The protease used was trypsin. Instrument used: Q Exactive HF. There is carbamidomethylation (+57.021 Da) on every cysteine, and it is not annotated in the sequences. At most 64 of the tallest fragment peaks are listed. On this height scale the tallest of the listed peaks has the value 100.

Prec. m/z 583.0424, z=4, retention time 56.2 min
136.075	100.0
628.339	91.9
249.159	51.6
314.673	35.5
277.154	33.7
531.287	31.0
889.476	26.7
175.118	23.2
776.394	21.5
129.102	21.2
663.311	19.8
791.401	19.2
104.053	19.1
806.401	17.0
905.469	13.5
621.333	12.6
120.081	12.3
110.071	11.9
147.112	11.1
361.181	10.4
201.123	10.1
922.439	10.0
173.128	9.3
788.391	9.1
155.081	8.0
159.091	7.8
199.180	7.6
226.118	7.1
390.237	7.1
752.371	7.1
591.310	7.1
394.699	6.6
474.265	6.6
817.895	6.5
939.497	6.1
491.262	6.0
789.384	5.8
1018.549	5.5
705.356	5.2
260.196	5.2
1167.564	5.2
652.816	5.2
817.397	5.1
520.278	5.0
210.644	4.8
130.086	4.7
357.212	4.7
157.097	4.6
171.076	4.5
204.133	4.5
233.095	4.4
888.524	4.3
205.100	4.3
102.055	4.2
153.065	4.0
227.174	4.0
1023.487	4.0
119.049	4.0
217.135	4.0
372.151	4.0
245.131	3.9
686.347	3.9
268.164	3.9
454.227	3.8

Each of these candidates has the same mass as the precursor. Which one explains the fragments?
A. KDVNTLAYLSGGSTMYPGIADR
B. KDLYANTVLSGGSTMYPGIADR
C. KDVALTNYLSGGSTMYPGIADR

Answer: B, KDLYANTVLSGGSTMYPGIADR.

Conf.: almost certain, 99%
Peak annotations:
y1 175.118
y3 361.181
y4 474.265
y5 531.287
y6 628.339
y6++ 314.673
y7 791.401
y8 922.439
y9 1023.487
b3 357.212
b4 520.278
b5 591.310
b6 705.356
b7 806.401
b8 905.469
b9 1018.549
b2-H2O 226.118
b7-H2O 788.391
b7-H2O++ 394.699
internal PG 155.081
internal TV-CO 173.128
internal TV 201.123
internal TM-CO 205.100
internal TM 233.095
internal LY-CO 249.159
internal PGI 268.164
internal LY 277.154
internal PGIAD 454.227
M immonium 104.053
Y immonium 136.075